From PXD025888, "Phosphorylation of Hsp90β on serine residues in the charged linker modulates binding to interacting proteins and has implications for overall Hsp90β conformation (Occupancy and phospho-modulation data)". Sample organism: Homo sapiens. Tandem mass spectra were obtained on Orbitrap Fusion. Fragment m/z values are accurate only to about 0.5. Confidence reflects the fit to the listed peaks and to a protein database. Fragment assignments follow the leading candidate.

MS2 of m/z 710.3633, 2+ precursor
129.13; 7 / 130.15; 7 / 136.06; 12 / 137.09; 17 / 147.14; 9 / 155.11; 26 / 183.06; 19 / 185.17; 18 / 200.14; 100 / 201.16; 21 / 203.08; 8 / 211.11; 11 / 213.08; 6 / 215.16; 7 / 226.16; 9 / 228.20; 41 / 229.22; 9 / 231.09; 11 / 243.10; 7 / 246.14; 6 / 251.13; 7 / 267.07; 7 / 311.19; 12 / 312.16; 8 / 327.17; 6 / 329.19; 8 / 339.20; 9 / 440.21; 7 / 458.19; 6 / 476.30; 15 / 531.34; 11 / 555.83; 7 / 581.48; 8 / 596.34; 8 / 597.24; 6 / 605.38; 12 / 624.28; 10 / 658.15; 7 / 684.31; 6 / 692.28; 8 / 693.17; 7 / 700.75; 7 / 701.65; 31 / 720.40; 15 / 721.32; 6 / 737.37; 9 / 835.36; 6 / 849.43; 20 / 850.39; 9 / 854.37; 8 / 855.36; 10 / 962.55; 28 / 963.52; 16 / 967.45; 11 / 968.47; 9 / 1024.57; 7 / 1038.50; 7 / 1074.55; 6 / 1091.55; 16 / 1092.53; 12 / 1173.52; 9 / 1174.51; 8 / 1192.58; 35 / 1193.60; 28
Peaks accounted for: 200.14 (a2); 228.20 (b2); 1192.58 (y10); 701.65 (prec-H2O²⁺); 1193.60 (y10 M+1); 962.55 (y8); 155.11 (y1); 849.43 (y7); 137.09 (y1-H2O); 963.52 (y8 M+1); 1091.55 (y9); 476.30 (y4); 720.40 (y6); 1092.53 (y9 M+1); 605.38 (y5); 311.19 (b3-H2O); 211.11 (b2-NH3); 226.16 (y2); 339.20 (y3); 850.39 (y7 M+1); 329.19 (b3); 440.21 (b4-H2O); 1074.55 (y9-NH3); 721.32 (y6 M+1); 458.19 (b4)
Matches:
1. NLTELEDEHLAK[Label:13C(6)15N(2)]	confident
Modified residues: a heavy SILAC label on K12
Elemental formula: C54[13C]6H98N14[15N]2O23
Matched intensity: 59%
Bonds covered: 10 of 11
Source protein: Nuclear valosin-containing protein-like (NVL, O15381)
Protein's organism: Homo sapiens
Measured neutral mass: 1418.712 Da